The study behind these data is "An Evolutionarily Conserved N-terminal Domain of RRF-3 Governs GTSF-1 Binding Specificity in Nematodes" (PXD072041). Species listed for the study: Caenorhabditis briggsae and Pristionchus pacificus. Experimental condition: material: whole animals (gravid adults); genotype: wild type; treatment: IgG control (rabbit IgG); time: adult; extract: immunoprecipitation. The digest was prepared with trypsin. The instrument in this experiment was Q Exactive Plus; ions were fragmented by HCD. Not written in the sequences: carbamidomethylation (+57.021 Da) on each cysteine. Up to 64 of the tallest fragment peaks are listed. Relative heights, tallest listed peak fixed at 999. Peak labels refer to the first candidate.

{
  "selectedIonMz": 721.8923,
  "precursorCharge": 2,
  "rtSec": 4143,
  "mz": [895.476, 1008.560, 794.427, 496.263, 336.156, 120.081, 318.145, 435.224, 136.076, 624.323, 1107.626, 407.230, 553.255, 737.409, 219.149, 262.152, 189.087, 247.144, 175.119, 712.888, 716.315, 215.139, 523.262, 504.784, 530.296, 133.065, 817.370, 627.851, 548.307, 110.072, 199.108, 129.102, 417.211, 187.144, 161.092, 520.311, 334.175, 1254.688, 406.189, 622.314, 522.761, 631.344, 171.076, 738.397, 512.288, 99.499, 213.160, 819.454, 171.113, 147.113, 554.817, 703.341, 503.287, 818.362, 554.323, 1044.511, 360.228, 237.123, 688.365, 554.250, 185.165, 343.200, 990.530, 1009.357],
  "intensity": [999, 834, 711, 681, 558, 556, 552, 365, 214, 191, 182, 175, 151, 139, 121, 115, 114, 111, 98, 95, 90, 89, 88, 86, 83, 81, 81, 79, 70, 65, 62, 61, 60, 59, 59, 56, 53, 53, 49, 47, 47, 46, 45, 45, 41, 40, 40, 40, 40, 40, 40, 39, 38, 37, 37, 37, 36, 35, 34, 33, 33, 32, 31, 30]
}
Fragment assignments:
175.119,y1
262.152,y2
496.263,y4
624.323,y5
737.409,y6
794.427,y7
895.476,y8
1008.560,y9
504.784,y9²⁺
1107.626,y10
1254.688,y11
627.851,y11²⁺
189.087,b2
336.156,b3
435.224,b4
548.307,b5
819.454,b8
171.076,b2-H2O
318.145,b3-H2O
417.211,b4-H2O
530.296,b5-H2O
631.344,b6-H2O
688.365,b7-H2O
161.092,a2
407.230,a4
520.311,a5
712.888,precursor-H2O²⁺
171.113,int GL
185.165,int VL-CO
187.144,int LT-CO
213.160,int VL
215.139,int LT
219.149,int FV-CO
247.144,int FV
334.175,int SFV
360.228,int FVL
110.072,imm. H
120.081,imm. F
Suggested sequence: TSFVLTGLQPHSR (99%)
Formula: C64H103N19O19; Calculated monoisotopic mass: 1441.7678 Da; Precursor error: +1.6 ppm; Explained intensity: 83%; Bond coverage: 10 of 12; Order not fixed by the main ion series: T1-S2, P10-H11